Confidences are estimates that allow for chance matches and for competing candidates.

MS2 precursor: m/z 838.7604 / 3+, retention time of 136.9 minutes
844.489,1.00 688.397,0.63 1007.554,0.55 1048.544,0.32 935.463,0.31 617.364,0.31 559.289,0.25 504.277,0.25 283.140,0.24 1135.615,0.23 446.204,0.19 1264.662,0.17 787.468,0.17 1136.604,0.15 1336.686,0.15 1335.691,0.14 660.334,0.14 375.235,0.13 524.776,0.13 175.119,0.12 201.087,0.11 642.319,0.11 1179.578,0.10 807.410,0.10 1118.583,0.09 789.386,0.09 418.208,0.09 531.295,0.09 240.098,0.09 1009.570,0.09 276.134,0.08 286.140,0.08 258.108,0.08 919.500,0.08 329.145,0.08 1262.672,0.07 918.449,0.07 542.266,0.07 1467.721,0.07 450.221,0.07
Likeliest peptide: PGQYLTFQLMAEQYGVAIETVR
Reliability: 99%
Modifications: none | Molecular formula: C114H176N28O34S | Monoisotopic mass: 2513.2624 Da | Precursor mass error: -1.2 ppm | Explained intensity: 90% | Bonds covered: 18 of 21 | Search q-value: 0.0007 | Neutral mass: 2513.259 Da
Fragment ions: 175.119 is y1, 375.235 is y3, 504.277 is y4, 617.364 is y5, 688.397 is y6, 787.468 is y7, 844.489 is y8, 1007.554 is y9, 1135.615 is y10, 1264.662 is y11, 1335.691 is y12, 283.140 is b3, 446.204 is b4, 559.289 is b5, 660.334 is b6, 807.410 is b7, 935.463 is b8, 1048.544 is b9, 1179.578 is b10, 1118.583 is y10-NH3, 542.266 is b5-NH3, 642.319 is b6-H2O, 789.386 is b7-H2O, 918.449 is b8-NH3, 418.208 is a4, 531.295 is a5, 201.087 is int(AE), 240.098 is int(EQ-H2O), 258.108 is int(EQ), 276.134 is int(FQ), 329.145 is int(AEQ), 1336.686 is y12 13C

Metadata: Sample details: organism: Bdellovibrio bacteriovorus; material: cells; extract: whole cell extract; method: Q Exactive, HCD, 120 min gradient. For digestion, trypsin was used. Acquired with HCD fragmentation.